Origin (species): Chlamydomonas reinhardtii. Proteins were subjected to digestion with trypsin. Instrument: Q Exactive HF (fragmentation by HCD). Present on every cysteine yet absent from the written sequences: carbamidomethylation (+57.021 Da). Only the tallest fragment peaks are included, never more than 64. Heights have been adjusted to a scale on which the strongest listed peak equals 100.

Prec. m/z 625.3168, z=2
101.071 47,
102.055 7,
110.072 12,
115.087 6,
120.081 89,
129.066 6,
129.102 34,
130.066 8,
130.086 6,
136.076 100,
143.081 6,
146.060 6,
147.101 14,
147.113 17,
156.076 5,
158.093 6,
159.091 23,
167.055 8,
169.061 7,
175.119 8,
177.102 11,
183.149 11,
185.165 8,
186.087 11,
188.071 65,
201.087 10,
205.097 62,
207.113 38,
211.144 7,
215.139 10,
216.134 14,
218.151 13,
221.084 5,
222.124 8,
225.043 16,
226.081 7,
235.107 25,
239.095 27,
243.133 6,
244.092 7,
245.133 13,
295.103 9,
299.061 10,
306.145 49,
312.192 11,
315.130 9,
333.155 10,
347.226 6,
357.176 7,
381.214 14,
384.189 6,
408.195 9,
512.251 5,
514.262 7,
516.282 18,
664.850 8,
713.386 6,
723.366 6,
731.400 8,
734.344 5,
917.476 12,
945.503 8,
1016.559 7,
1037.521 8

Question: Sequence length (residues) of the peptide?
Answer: Length: 11 residues.

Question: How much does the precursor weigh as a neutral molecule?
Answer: (m/z − 1.00728) × 2 = 1248.619 Da.

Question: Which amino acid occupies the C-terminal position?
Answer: Tryptophan, i.e. W.

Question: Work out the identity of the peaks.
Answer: 306.145 y2 +TW, 516.282 y4 +PI, 731.400 y6 +SK, 917.476 y8 +GE, 205.097 b2 +FG, 333.155 b3 +Q, 734.344 b7, 514.262 b10-H2O^2+, 177.102 a2, 312.192 internal PIT, 315.130 internal QGE, 101.071 Q immonium, 102.055 E immonium, 120.081 F immonium, 159.091 W immonium

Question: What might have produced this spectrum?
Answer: FGQGESKPITW (99%)

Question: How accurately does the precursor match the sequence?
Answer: The expected m/z is 625.3142, making the error +4.1 ppm.

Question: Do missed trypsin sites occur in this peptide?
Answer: Zero missed sites.